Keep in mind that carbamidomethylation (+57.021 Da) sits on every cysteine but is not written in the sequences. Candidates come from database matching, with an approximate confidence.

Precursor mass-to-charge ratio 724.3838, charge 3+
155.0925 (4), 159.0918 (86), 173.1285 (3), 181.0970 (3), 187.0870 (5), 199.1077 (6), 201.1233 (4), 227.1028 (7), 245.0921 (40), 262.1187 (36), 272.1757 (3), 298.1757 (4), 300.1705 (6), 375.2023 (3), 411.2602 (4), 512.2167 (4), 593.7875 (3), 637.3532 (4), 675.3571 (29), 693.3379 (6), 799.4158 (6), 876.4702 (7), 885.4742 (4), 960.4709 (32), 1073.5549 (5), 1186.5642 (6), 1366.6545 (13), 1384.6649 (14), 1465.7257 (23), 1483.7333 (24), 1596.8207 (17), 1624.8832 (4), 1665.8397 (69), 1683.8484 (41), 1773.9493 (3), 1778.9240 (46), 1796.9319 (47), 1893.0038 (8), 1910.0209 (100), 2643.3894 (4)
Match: FKRGADPGMPEPTVLSLLWG
ID confidence: good, 90%
Modifications: none
Formula: C100H155N25O27S
Error: +2.3 ppm
Explained intensity: 88%
Bonds covered: 9 of 19
Taxon: Homo sapiens
Neutral mass: 2170.130 Da
Order not fixed by the main ion series: F1-D6, P7-M9, P10-E11, P12-T13, W19-G20
Peaks accounted for: {"imm. W": 159.0918, "internal TV-CO": 173.1285, "internal PT-H2O": 181.0970, "internal PT": 199.1077, "internal TV": 201.1233, "internal PE": 227.1028, "y2": 262.1187, "internal LW-CO": 272.1757, "internal PTV": 298.1757, "internal LW": 300.1705, "y3": 375.2023, "internal PTVL": 411.2602, "internal PGMPE": 512.2167, "b11++": 593.7875, "internal PEPTVL": 637.3532, "b6": 675.3571, "b9": 960.4709, "b11": 1186.5642, "b13-H2O": 1366.6545, "b13": 1384.6649, "b14-H2O": 1465.7257, "b14": 1483.7333, "b15": 1596.8207, "b16-H2O": 1665.8397, "b16": 1683.8484, "b17-H2O": 1778.9240, "b17": 1796.9319, "b18-NH3": 1893.0038, "b18": 1910.0209}

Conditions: Organism(s): Homo sapiens. Experimental condition: strain: Fibro-iPSC; material: cells; treatment: untreated; extract: MHC class I immunoprecipitation (W6/32). No protease was used to prepare these peptides. Note that the instrument was Q Exactive HF.